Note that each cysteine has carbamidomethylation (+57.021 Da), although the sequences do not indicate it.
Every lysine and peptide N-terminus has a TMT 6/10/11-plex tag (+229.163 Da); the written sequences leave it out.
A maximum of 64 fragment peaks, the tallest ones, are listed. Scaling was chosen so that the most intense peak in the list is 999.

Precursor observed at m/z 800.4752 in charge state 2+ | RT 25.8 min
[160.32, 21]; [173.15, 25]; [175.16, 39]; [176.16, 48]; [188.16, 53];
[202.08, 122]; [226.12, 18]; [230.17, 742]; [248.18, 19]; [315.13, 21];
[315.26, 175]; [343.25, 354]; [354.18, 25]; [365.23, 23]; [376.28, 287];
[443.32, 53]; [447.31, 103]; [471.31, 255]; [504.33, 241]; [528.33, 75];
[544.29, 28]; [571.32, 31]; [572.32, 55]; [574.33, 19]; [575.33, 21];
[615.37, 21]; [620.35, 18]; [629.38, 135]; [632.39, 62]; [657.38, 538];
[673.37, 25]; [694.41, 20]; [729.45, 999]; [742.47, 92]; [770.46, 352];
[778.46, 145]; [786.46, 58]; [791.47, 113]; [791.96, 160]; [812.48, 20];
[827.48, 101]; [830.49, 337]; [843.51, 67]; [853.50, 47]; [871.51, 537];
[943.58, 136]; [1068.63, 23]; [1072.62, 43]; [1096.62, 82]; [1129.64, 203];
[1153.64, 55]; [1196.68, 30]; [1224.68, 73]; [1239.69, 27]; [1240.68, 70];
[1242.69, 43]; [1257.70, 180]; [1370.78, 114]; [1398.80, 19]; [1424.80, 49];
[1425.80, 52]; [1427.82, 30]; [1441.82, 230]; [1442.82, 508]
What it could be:
  LQGEITPQGAK (99%)
Modified residues: only the fixed ones; Elemental formula: C65[13C]8H124N16[15N]2O21; Monoisotopic mass: 1598.9398 Da; Error: -2.4 ppm; Share of listed intensity explained: 78%; Precursor neutral mass: 1598.936 Da
Peaks accounted for:
int. PQ 226.12
intact tag 230.17
int. QGE 315.13
a(1) 315.26
b(1) 343.25
int. PQGA 354.18
y(5)²⁺ 365.23
y(1) 376.28
a(2) 443.32
y(2) 447.31
b(2) 471.31
y(3) 504.33
b(3) 528.33
y(4)-NH3 615.37
y(10)-H2O²⁺ 620.35
a(4) 629.38
y(4) 632.39
b(4) 657.38
y(5) 729.45
a(5) 742.47
b(5) 770.46
parent-H2O²⁺ 791.47
parent-NH3²⁺ 791.96
y(6)-H2O 812.48
y(6) 830.49
a(6) 843.51
b(6)-H2O 853.50
b(6) 871.51
y(7) 943.58
a(8) 1068.63
y(8) 1072.62
b(8) 1096.62
y(9) 1129.64
b(9) 1153.64
a(10) 1196.68
b(10) 1224.68
y(10)-H2O 1239.69
y(10)-NH3 1240.68
y(10) 1257.70

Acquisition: This sample is of Chryseobacterium sp. P567 origin. Experimental condition: strain: WX1; material: cells; time: 24 h; medium: doxycycline degradation medium. Proteins were cut into peptides with trypsin. Acquired on Orbitrap Exploris 480 with HCD.